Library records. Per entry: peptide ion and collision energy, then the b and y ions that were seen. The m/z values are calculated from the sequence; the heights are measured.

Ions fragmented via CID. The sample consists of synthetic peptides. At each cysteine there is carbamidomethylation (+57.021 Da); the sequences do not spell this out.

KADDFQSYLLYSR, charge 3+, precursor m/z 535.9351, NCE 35
1. 158.087(0.01) <b3++>
2. 175.119(0.04) <y1>
3. 200.139(0.01) <b2>
4. 213.111(0.01) <y3++>
5. 215.600(0.01) <b4++>
6. 262.151(0.13) <y2>
7. 269.653(0.10) <y4++>
8. 315.166(0.01) <b3>
9. 326.195(0.07) <y5++>
10. 353.164(0.04) <b6++>
11. 396.680(0.03) <b7++>
12. 425.214(1.00) <y3>
13. 430.193(0.02) <b4>
14. 451.243(0.04) <y7++>
15. 478.211(0.18) <b8++>
16. 515.272(0.01) <y8++>
17. 538.298(0.03) <y4>
18. 577.262(0.16) <b5>
19. 588.806(0.01) <y9++>
20. 591.295(0.52) <b10++>
21. 646.320(0.01) <y10++>
22. 651.382(0.35) <y5>
23. 672.827(0.21) <b11++>
24. 703.833(0.01) <y11++>
25. 705.320(0.05) <b6>
26. 716.343(0.11) <b12++>
27. 739.352(0.01) <y12++>
28. 792.352(0.08) <b7>
29. 814.446(0.04) <y6>
30. 901.478(0.05) <y7>
31. 955.416(0.15) <b8>
32. 1029.536(0.01) <y8>
33. 1068.500(0.11) <b9>
34. 1181.584(0.01) <b10>

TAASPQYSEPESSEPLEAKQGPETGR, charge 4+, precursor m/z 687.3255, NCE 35
1. 232.140(0.01) <y2>
2. 244.129(0.03) <b3>
3. 280.145(0.01) <y5++>
4. 291.491(0.01) <y8+++>
5. 315.170(0.01) <y9+++>
6. 331.161(0.07) <b4>
7. 333.188(0.02) <y3>
8. 358.184(0.02) <y10+++>
9. 395.879(0.03) <y11+++>
10. 428.214(0.11) <b5>
11. 428.230(0.11) <y12+++>
12. 436.733(0.01) <y8++>
13. 462.231(0.02) <y4>
14. 471.244(0.02) <y13+++>
15. 472.251(0.03) <y9++>
16. 500.255(0.04) <y14+++>
17. 529.265(0.05) <y15+++>
18. 556.273(0.13) <b6>
19. 559.283(0.09) <y5>
20. 572.280(0.09) <y16+++>
21. 593.315(0.05) <y11++>
22. 616.305(0.10) <y6>
23. 641.841(0.58) <y12++>
24. 676.655(0.15) <y19+++>
25. 706.362(0.06) <y13++>
26. 719.336(0.12) <b7>
27. 731.010(0.11) <y20+++>
28. 744.363(0.03) <y7>
29. 749.878(0.10) <y14++>
30. 793.394(0.12) <y15++>
31. 806.047(0.06) <y22+++>
32. 806.368(0.25) <b8>
33. 857.916(0.04) <y16++>
34. 858.737(0.13) <y24+++>
35. 872.458(0.02) <y8>
36. 882.416(0.03) <y25+++>
37. 906.442(1.00) <y17++>
38. 935.411(0.30) <b9>
39. 943.496(0.04) <y9>
40. 970.963(0.02) <y18++>
41. 1014.479(0.04) <y19++>
42. 1032.463(0.01) <b10>
43. 1072.538(0.01) <y10>
44. 1094.506(0.01) <b21++>
45. 1161.506(0.01) <b11>
46. 1208.567(0.01) <y22++>
47. 1248.538(0.01) <b12>
48. 1286.588(0.01) <b25++>
49. 1287.601(0.01) <y24++>
50. 1464.613(0.01) <b14>
51. 1561.665(0.01) <b15>
52. 1674.749(0.01) <b16>

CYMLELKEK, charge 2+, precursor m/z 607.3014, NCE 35
1. 259.171(0.03) <y4++>
2. 276.155(0.21) <y2>
3. 324.101(0.32) <b2>
4. 380.234(0.01) <y6++>
5. 404.250(0.12) <y3>
6. 445.754(0.04) <y7++>
7. 455.142(0.53) <b3>
8. 469.727(0.01) <b7++>
9. 517.334(0.34) <y4>
10. 527.286(0.08) <y8++>
11. 534.249(0.05) <b8++>
12. 568.226(0.11) <b4>
13. 646.377(0.40) <y5>
14. 697.268(0.12) <b5>
15. 759.461(0.64) <y6>
16. 810.352(0.09) <b6>
17. 890.502(1.00) <y7>
18. 938.447(0.05) <b7>
19. 1053.565(0.05) <y8>
20. 1067.490(0.17) <b8>

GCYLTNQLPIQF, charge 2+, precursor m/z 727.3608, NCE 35
1. 218.059(0.01) <b2>
2. 294.145(0.15) <y2>
3. 381.123(0.11) <b3>
4. 407.229(0.02) <y3>
5. 494.207(0.18) <b4>
6. 504.282(1.00) <y4>
7. 595.254(0.46) <b5>
8. 617.366(0.28) <y5>
9. 709.297(0.72) <b6>
10. 745.424(0.05) <y6>
11. 837.356(0.20) <b7>
12. 859.467(0.49) <y7>
13. 950.440(0.71) <b8>
14. 960.515(0.34) <y8>
15. 1047.493(0.03) <b9>
16. 1073.599(0.06) <y9>
17. 1160.577(0.17) <b10>
18. 1236.662(0.01) <y10>
19. 1288.635(0.03) <b11>

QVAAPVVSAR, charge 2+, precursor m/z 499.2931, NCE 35
1. 175.119(0.01) <y1>
2. 228.134(0.06) <b2>
3. 246.156(0.01) <y2>
4. 266.166(0.01) <y5++>
5. 299.171(0.02) <b3>
6. 314.692(0.23) <y6++>
7. 333.188(0.12) <y3>
8. 350.211(0.02) <y7++>
9. 370.208(0.05) <b4>
10. 385.730(0.01) <y8++>
11. 432.257(0.08) <y4>
12. 435.264(0.01) <y9++>
13. 467.261(0.01) <b5>
14. 531.325(0.01) <y5>
15. 566.330(0.01) <b6>
16. 628.378(1.00) <y6>
17. 665.398(0.01) <b7>
18. 699.415(0.05) <y7>
19. 752.430(0.01) <b8>
20. 770.452(0.23) <y8>
21. 823.467(0.01) <b9>
22. 869.520(0.01) <y9>

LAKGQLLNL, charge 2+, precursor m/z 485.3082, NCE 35
1. 185.128(0.11) <b2>
2. 246.145(0.51) <y2>
3. 249.655(0.01) <b5++>
4. 306.197(0.01) <b6++>
5. 313.223(0.07) <b3>
6. 359.229(0.18) <y3>
7. 362.739(0.04) <b7++>
8. 370.245(0.02) <b4>
9. 393.248(0.01) <y7++>
10. 419.761(0.47) <b8++>
11. 428.766(0.04) <y8++>
12. 472.313(0.16) <y4>
13. 498.303(0.19) <b5>
14. 600.372(0.01) <y5>
15. 611.388(0.32) <b6>
16. 657.393(0.11) <y6>
17. 724.472(1.00) <b7>
18. 785.488(0.35) <y7>
19. 838.515(0.16) <b8>
20. 856.525(0.07) <y8>